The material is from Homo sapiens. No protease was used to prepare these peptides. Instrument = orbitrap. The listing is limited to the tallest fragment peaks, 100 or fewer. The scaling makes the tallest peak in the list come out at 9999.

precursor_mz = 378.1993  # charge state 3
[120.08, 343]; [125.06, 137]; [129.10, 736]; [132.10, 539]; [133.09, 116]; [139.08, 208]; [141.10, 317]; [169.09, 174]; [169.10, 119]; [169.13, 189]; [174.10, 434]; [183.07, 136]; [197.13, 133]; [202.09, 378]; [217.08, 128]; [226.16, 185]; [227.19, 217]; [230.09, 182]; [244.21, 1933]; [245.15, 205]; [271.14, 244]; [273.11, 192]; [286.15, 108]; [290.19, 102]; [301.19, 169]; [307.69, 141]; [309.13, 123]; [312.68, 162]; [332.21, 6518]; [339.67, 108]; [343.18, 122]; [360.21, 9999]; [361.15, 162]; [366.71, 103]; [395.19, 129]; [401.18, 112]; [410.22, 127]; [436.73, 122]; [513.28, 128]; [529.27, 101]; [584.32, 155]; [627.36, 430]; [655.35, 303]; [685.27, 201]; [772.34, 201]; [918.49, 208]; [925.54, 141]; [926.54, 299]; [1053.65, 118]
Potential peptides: {"DERKIEETL": "high, 85%", "something unlisted": "very low, 15%"}
Molecular formula: C47H81N13O19 | Theoretical neutral mass: 1131.5772 Da | Bonds covered: 3 of 8 | Protein match: Protein FAM135A (FAM135A, Q9P2D6)
Marked peaks:
132.10  y1+
217.08  a2+
312.68  b5-H2O++
366.71  y6++
401.18  b3+
529.27  b4+